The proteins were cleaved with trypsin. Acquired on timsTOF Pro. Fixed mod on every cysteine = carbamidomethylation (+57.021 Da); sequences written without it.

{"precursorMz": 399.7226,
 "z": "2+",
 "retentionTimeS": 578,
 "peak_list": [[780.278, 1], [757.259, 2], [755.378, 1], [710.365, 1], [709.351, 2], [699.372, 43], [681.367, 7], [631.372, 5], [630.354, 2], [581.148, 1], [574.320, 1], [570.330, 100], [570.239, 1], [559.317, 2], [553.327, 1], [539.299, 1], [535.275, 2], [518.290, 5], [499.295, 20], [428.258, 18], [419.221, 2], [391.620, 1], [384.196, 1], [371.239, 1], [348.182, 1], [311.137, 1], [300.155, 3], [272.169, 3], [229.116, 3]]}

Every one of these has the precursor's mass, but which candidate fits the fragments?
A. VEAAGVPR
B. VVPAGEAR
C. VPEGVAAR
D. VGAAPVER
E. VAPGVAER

A.

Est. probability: 0.99
Annotation:
m/z 570.330: y6
m/z 699.372: y7
m/z 499.295: y5
m/z 428.258: y4
m/z 681.367: y7-H2O
m/z 300.155: b3
m/z 229.116: b2
m/z 272.169: y2
m/z 371.239: y3